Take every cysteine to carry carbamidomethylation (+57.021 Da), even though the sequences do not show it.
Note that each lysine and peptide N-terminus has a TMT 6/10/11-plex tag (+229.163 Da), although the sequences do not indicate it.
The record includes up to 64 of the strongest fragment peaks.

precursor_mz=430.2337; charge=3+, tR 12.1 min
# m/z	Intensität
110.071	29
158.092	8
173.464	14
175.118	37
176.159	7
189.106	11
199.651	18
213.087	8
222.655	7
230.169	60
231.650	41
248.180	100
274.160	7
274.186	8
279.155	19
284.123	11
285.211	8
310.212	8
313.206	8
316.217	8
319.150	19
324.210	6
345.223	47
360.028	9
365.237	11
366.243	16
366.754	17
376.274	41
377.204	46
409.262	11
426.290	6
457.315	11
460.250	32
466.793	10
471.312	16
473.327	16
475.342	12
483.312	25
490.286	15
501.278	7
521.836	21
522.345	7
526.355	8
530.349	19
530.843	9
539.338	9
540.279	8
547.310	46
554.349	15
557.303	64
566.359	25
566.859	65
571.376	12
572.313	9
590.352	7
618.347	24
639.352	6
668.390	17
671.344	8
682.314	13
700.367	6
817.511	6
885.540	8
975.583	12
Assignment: M[Oxidation]IGANPDAVR (99%)
Molecular formula: C51[13C]4H94N15[15N]O17S | Monoisotopic mass: 1287.6808 Da | Mass error: -1.2 ppm | Intensity explained: 41% | Protein: ATP synthase f chain-like protein (CTHT_0039330, G0S3Y6) | Species: Chaetomium thermophilum | Observed mass: 1287.679 Da | Residues whose order the peaks leave open: none
Fragment matches: 557.303: y5+; 230.169: tag ion; 345.223: y3+; 547.310: b3+; 377.204: b1+; 175.118: y1+; 460.250: y4+; 483.312: b3-CH4SO+; 618.347: b4+; 279.155: y5++; 668.390: b5-CH4SO+; 554.349: b4-CH4SO+; 490.286: b2+; 284.123: int PDA; 671.344: y6+; 274.186: y2+; 540.279: y5-NH3+; 158.092: y1-NH3+; 590.352: a4+; 426.290: b2-CH4SO+

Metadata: In terms of species, the sample is from Thermochaetoides thermophila. The sample: strain: CGMCC 3.17990; material: mycelium; medium: CCM medium; time: 3 days growth; temperature: 30, 50 and 55 °C mixed in one TMT set; fraction: 17. Protease for the digest: trypsin. Instrument: Q Exactive Plus (fragmentation by HCD).